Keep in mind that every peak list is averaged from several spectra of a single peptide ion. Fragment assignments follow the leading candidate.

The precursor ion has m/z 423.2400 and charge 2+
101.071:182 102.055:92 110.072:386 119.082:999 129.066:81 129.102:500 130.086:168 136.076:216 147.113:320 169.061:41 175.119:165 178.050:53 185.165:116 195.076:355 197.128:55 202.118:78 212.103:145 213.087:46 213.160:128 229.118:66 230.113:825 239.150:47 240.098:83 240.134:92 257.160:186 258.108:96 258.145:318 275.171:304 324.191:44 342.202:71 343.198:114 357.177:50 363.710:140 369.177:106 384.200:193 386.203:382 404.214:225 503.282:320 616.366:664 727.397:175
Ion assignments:
147.113 → y1 +K
275.171 → y2 +Q
404.214 → y3 +E
503.282 → y4 +V
616.366 → y5 +L
230.113 → b2 +TQ
343.198 → b3 +L
129.102 → y1-H2O
130.086 → y1-NH3
257.160 → y2-H2O
258.145 → y2-NH3
386.203 → y3-H2O
727.397 → y6-NH3
363.710 → y6-H2O^2
212.103 → b2-H2O
213.087 → b2-NH3
202.118 → a2
185.165 → int(LV-CO)
213.160 → int(LV)
229.118 → int(VE)
240.098 → int(EQ-H2O)
258.108 → int(EQ)
324.191 → int(LVE-H2O)
342.202 → int(LVE)
357.177 → int(VEQ)
101.071 → imm(Q)
102.055 → imm(E)
ID: TQLVEQK (prob. 99%)
Chemical formula: C36H64N10O13
Cleavages seen: 5 of 6
Protein: High-affinity zinc uptake system protein ZnuA (znuA, P39172)
Position in protein: 243-249

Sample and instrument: The sample was taken from Escherichia coli. These are HCD spectra.